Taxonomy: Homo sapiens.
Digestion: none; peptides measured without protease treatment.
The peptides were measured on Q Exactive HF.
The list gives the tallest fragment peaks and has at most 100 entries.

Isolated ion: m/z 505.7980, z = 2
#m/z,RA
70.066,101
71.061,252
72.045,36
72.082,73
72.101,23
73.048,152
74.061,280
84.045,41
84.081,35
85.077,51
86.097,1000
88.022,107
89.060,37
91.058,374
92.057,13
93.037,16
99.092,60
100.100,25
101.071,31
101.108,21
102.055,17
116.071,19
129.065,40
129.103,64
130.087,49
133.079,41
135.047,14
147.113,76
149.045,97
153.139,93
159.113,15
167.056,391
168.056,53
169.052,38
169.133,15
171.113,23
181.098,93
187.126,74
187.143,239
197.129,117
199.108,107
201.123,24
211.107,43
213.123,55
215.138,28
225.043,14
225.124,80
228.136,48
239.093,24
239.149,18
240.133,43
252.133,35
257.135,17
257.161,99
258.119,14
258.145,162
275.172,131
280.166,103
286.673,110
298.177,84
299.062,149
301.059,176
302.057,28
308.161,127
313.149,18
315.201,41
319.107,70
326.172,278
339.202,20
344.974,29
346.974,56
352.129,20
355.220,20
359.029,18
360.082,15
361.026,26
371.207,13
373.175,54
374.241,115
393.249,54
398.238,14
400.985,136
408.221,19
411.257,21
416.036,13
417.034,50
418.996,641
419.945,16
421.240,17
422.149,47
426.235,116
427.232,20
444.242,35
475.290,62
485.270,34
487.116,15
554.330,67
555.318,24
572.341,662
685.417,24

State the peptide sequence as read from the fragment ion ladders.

Since the precursor at m/z 505.7980 has charge 2+, its neutral mass is 1009.581 Da.

In the y series, reading runs from the C-terminus and begins at water plus a proton (19.018):
y1 147.113: +128.095 = K
y2 275.172: +128.059 = Q
y3 374.241: +99.069 = V
y4 475.290: +101.049 = T
y5 572.341: +97.051 = P
Last y ion to whole peptide (MH+): 438.25 = a gap of unknown composition

Series: b; read from: N-terminus; start: a proton (1.007):
b 225.124: +224.117 = a gap of unknown composition
b 326.172: +101.048 = T

b 326.172 plus y 572.341 differs from the neutral mass plus two protons by 113.08 = L/I

That gives [224.117]TLPTVQK; these steps do not settle the rest. Leu and Ile weigh the same, so both are written L.

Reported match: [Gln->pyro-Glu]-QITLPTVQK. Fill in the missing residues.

224.117: [Gln->pyro-Glu]-QI, 224.116 by calculation
Peptide mass: 1009.581 Da (calculated).

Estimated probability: 99%
Fragment assignments: 147.113 is y1 | 275.172 is y2 | 374.241 is y3 | 475.290 is y4 | 572.341 is y5 | 286.673 is y5++ | 225.124 is b2 | 326.172 is b3 | 129.103 is y1-H2O | 130.087 is y1-NH3 | 257.161 is y2-H2O | 258.145 is y2-NH3 | 554.330 is y5-H2O | 555.318 is y5-NH3 | 308.161 is b3-H2O | 84.045 is a1 | 197.129 is a2 | 298.177 is a3 | 426.235 is int. PTVQ | 70.066 is imm(P) | 72.082 is imm(V) | 74.061 is imm(T) | 84.081 is imm(K-NH3) | 86.097 is imm(L/I) | 101.071 is imm(Q) | 101.108 is imm(K)